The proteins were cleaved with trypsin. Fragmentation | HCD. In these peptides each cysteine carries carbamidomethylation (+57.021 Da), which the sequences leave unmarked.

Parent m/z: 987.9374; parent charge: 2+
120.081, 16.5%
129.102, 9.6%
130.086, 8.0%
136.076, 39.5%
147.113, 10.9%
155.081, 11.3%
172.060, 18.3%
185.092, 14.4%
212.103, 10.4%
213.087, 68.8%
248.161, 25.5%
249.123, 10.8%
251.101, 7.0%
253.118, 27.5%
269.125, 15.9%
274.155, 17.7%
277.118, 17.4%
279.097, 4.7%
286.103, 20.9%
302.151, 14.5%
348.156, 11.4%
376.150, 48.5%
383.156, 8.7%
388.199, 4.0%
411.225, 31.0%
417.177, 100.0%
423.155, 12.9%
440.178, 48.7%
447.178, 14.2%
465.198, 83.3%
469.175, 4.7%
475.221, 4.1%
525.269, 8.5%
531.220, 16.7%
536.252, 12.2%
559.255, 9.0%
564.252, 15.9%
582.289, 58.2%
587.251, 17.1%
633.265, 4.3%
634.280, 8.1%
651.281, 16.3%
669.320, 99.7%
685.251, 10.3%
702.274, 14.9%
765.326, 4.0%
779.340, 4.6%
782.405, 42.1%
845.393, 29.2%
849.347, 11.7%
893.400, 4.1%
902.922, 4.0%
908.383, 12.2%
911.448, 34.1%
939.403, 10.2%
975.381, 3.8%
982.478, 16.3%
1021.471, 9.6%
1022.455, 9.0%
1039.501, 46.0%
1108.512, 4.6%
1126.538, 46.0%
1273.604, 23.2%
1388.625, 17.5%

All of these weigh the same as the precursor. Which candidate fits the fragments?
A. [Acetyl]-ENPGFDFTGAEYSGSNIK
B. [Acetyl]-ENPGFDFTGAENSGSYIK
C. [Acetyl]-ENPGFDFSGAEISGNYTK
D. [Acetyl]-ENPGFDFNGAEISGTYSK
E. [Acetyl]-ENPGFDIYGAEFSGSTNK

C fits best.

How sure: 99%
Annotated peaks: 120.081: F immonium, 129.102: y1-H2O, 130.086: y1-NH3, 136.076: Y immonium, 147.113: y1, 155.081: internal PG, 172.060: b1, 212.103: internal NP, 248.161: y2, 269.125: internal NPG, 286.103: b2, 302.151: internal PGF, 383.156: b3, 411.225: y3, 417.177: internal PGFD, 423.155: b4-NH3, 440.178: b4, 525.269: y4, 559.255: a5, 582.289: y5, 587.251: b5, 651.281: internal PGFDFS, 669.320: y6, 685.251: b6-NH3, 702.274: b6, 782.405: y7, 845.393: y16++, 849.347: b7, 893.400: y17-H2O++, 911.448: y8, 975.381: b9-H2O, 982.478: y9, 1039.501: y10, 1126.538: y11, 1273.604: y12, 1388.625: y13